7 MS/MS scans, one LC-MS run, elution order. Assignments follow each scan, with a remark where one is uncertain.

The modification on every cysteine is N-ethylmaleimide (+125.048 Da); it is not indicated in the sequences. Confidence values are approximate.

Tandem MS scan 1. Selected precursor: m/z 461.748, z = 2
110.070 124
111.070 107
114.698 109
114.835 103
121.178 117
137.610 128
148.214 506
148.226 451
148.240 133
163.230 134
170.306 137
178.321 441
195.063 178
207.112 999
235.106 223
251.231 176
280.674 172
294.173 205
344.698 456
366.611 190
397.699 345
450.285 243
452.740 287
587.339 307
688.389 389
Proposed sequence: SFTHFRK 50% / anything else 50%
Observed mass: 921.481 Da
Peaks accounted for: 450.29 [y3], 587.34 [y4], 294.17 [y4++], 688.39 [y5], 344.70 [y5++], 235.11 [b2], 207.11 [a2], 452.74 [precursor-H2O++], 110.07 [imm. H]

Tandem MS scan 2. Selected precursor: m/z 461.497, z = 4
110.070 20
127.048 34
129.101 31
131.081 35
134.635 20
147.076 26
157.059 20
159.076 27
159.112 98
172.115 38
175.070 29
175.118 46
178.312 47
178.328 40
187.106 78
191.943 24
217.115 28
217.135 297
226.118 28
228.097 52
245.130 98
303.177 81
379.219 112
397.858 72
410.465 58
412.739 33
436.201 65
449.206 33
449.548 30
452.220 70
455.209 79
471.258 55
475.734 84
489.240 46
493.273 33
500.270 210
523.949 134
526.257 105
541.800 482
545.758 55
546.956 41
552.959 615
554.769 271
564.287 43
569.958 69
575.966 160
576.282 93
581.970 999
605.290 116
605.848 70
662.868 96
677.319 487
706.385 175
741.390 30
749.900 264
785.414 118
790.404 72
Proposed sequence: VSSASSNKPVEPTRVER 98%
Elemental formula: C76H131N25O28
Theoretical neutral mass: 1841.9595 Da
Bonds covered: 11 of 16
Observed mass: 1841.959 Da
Peaks accounted for: 175.12 [y1], 379.22 [y6++], 493.27 [y8++], 541.80 [y9++], 605.85 [y10++], 662.87 [y11++], 706.39 [y12++], 471.26 [y12+++], 749.90 [y13++], 500.27 [y13+++], 785.41 [y14++], 523.95 [y14+++], 552.96 [y15+++], 581.97 [y16+++], 187.11 [b2], 741.39 [y13-NH3++], 159.11 [a2], 131.08 [int(SA-CO)], 147.08 [int(SS-CO)], 157.06 [int(SS-H2O)], 159.08 [int(SA)], 175.07 [int(SS)]

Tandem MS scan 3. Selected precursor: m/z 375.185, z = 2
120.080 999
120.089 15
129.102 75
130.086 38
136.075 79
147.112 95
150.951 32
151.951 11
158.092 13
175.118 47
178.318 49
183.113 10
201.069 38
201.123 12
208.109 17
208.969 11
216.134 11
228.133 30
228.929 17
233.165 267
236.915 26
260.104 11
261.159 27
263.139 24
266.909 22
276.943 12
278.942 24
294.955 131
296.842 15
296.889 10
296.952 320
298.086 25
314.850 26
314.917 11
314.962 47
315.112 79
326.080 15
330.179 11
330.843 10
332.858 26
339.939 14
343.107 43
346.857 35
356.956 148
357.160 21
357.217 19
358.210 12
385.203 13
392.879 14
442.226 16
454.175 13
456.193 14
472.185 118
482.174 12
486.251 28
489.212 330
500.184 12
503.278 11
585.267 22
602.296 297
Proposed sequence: unknown
Observed mass: 748.355 Da

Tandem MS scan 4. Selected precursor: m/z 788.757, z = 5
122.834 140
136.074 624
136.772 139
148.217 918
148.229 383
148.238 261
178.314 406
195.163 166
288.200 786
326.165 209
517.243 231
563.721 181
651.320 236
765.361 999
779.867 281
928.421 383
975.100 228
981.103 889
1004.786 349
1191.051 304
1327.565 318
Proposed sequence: none found
Observed mass: 3938.749 Da

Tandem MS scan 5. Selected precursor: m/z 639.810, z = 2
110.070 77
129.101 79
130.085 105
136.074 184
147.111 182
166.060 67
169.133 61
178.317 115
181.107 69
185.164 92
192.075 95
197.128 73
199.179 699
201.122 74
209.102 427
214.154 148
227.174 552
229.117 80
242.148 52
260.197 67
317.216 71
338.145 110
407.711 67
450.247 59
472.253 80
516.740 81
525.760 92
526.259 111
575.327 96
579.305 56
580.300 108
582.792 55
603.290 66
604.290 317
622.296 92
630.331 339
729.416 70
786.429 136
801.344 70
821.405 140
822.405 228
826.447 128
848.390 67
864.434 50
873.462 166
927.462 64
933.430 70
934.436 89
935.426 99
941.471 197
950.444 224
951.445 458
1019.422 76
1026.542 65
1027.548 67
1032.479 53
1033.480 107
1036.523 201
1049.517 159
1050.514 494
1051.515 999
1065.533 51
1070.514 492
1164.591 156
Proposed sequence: AHEDCPALGLK 98%
Elemental formula: C55H87N15O18S
Theoretical neutral mass: 1277.6074 Da
Bonds covered: 7 of 10
Observed mass: 1277.605 Da
Peaks accounted for: 147.11 [y1], 260.20 [y2], 317.22 [y3], 826.45 [y7], 941.47 [y8], 1070.51 [y9], 604.29 [y10++], 209.10 [b2], 338.15 [b3], 1019.42 [b9], 129.10 [y1-H2O], 130.09 [y1-NH3], 181.11 [a2], 242.15 [int(ALG)], 110.07 [imm. H]

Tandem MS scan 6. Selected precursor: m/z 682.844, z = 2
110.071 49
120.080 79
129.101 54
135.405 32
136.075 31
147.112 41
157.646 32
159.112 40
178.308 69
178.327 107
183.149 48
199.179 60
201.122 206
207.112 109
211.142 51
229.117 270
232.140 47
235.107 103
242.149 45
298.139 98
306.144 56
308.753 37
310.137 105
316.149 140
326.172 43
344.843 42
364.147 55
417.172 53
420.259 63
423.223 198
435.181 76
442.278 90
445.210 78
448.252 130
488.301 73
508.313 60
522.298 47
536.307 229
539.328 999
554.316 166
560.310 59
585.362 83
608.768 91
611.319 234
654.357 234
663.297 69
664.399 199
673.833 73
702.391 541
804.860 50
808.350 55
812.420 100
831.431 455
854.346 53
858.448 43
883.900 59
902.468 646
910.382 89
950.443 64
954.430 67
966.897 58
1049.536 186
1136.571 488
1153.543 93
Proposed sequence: unknown
Observed mass: 1363.673 Da

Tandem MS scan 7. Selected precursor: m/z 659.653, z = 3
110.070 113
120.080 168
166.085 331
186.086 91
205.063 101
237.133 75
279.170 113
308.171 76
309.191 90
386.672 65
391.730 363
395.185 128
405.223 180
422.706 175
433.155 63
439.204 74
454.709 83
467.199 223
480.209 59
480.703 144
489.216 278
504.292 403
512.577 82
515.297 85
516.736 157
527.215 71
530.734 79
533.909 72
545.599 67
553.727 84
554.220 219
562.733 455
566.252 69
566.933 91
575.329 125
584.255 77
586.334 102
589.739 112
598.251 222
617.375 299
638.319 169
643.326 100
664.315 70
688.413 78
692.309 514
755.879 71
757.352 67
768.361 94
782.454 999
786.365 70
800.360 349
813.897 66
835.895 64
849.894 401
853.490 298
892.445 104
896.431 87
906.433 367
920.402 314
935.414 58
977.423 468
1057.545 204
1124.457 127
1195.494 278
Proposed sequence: not identified
Observed mass: 1975.937 Da

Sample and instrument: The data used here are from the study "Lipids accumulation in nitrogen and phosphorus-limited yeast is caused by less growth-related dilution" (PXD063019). Organisms in this study: Yarrowia lipolytica and Rhodotorula toruloides. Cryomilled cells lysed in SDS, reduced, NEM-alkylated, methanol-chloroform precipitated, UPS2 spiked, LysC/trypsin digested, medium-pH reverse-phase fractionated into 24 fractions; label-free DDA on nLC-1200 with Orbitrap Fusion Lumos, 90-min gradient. Conditions of this sample: strain: IFO0880; material: cells; method: label-free data-dependent acquisition, Orbitrap Fusion Lumos. The proteins were cleaved with trypsin. Fragmentation was done with HCD.